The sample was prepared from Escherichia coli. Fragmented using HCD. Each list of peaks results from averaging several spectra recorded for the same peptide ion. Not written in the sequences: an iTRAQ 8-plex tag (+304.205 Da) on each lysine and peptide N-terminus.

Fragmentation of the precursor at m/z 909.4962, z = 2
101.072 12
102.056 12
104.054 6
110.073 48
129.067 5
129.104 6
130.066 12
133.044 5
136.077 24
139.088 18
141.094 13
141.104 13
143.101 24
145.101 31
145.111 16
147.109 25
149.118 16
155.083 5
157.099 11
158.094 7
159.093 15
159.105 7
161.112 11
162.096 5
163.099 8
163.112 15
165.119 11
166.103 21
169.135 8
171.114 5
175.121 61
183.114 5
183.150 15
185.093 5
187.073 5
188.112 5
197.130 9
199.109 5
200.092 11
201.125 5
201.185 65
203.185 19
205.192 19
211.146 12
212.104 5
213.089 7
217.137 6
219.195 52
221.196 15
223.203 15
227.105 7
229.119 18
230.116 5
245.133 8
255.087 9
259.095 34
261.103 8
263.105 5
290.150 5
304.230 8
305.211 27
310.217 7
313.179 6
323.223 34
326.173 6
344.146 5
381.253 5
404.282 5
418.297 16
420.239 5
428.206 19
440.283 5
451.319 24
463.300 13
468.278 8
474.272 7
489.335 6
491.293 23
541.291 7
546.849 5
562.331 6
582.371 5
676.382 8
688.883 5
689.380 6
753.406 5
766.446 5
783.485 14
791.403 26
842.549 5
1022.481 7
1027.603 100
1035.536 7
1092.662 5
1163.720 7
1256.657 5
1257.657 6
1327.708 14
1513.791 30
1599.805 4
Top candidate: WANDPFPIVALDR
Confidence: confident
Alternatives: -
Mods: only the fixed ones
Elemental formula: C78[13C]7H128N21[15N]O22
Matched intensity: 26%
Bonds covered: 8 of 12
Assigned peaks: 158.094: y1-NH3; 159.093: imm(W); 175.121: y1; 290.150: y2; 305.211: intact tag; 310.217: int PIV; 381.253: int PIVA; 463.300: a1; 474.272: y4; 491.293: b1; 562.331: b2; 676.382: b3; 766.446: y7-NH3; 783.485: y7; 791.403: b4; 1027.603: y9; 1035.536: b6; 1256.657: y11; 1257.657: y11 isotope; 1327.708: y12